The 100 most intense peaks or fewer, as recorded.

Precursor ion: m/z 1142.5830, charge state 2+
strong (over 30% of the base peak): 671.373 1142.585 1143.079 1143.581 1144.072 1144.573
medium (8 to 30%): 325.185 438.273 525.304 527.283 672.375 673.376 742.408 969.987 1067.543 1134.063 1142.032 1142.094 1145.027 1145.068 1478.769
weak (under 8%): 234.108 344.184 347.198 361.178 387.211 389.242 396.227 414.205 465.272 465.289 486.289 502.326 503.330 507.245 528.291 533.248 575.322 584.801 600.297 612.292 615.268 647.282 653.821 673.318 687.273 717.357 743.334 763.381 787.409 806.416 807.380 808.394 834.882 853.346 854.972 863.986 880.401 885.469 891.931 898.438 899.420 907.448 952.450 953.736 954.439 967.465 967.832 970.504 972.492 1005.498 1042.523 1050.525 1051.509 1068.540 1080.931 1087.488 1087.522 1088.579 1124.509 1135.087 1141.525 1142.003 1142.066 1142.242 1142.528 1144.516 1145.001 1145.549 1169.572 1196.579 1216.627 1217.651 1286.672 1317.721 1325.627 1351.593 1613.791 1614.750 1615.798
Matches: {"ALNVEPDGTGLTC(+71.04)SLAPNIISQ": "probable"}
Modified residues: propionamide on C13; Chemical formula: C97H162N26O35S; Cleavages seen: 7 of 21; Protein: Peroxiredoxin-5, mitochondrial (PRDX5, P30044); Organism: Homo sapiens; Precursor neutral mass: 2283.151 Da
Peak identities: 234.108 y2 | 325.185 internal-PNI | 347.198 y3 | 396.227 internal-LAPN | 438.273 internal-PNII | 525.304 internal-PNIIS | 527.283 b5 | 528.291 b5+i | 671.373 y6 | 672.375 y6+i | 673.376 y6+2i | 742.408 y7 | 880.401 b9-NH3 | 954.439 b10 | 1050.525 b11-NH3 | 1067.543 b11 | 1068.540 b11+i | 1134.063 parent-NH3(2+) | 1142.585 parent(2+) | 1143.079 parent(2+)+i | 1143.581 parent(2+)+2i | 1325.627 b13-NH3 | 1613.791 b16

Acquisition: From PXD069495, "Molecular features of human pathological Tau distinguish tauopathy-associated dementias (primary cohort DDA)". Sample origin: Homo sapiens. Sample conditions: material: cerebral cortex; clinical group: Alzheimer disease; extract: sarkosyl-insoluble fraction. The peptides result from digestion with trypsin. These spectra were measured on timsTOF Pro.